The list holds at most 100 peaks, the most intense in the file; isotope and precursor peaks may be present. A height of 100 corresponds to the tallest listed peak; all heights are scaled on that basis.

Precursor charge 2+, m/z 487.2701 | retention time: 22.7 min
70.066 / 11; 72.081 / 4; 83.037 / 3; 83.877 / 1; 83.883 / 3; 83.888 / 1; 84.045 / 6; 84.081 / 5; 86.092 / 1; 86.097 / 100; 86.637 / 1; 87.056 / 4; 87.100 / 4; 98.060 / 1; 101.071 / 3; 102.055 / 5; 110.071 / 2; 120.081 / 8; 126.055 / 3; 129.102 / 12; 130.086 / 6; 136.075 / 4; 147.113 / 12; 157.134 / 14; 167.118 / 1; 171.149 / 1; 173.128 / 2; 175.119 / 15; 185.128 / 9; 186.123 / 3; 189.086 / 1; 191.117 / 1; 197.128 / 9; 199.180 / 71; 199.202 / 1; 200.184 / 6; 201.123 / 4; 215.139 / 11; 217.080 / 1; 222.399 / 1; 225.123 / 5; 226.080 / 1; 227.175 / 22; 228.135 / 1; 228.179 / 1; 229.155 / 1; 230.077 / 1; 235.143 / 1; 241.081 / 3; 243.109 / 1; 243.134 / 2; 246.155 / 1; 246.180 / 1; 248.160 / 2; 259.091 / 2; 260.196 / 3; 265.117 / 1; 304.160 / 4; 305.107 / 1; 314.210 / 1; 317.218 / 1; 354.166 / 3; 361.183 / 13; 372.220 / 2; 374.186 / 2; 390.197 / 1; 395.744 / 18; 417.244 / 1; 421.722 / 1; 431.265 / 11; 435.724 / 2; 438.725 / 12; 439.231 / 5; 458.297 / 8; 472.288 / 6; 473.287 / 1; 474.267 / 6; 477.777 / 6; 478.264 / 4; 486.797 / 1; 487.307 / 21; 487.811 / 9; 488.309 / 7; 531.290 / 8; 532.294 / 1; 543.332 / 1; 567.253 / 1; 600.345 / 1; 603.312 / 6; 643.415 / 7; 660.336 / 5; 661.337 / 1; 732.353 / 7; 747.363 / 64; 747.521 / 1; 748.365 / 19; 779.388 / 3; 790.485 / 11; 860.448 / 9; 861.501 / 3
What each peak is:
175.12 → y1 +R
304.16 → y2 +E
417.24 → y3 +I
531.29 → y4 +N
660.34 → y5 +E
747.36 → y6 +S
374.19 → y6²⁺
860.45 → y7 +L
227.18 → b2 +LL
314.21 → b3 +S
421.72 → y7-H2O²⁺
199.18 → a2
478.26 → prec-H2O²⁺
173.13 → int LS-CO
189.09 → int SE-CO
201.12 → int LS
215.14 → int IE-CO
217.08 → int SE
225.12 → int IE-H2O
228.14 → int NI
243.13 → int IE
84.05 → immonium E-H2O
86.10 → immonium L/I
87.06 → immonium N
102.06 → immonium E
87.10 → immonium L/I+i
200.18 → a2+i
228.18 → b2+i
532.29 → y4+i
661.34 → y5+i
748.37 → y6+i
Hits:
  LLSENIER: 99%
Mods: none; Chemical formula: C41H72N12O15; Intensity explained: 55%; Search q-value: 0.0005; Taxon: Psylliodes chrysocephalus; Observed mass: 972.526 Da; Order not fixed by the main ion series: none

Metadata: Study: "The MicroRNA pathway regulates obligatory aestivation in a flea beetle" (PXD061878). The sample derives from Psylliodes chrysocephalus. Sample details: material: whole body, adult females (pool of 4). Cleaved with trypsin. Instrument used: Q Exactive. Fragmentation used: HCD.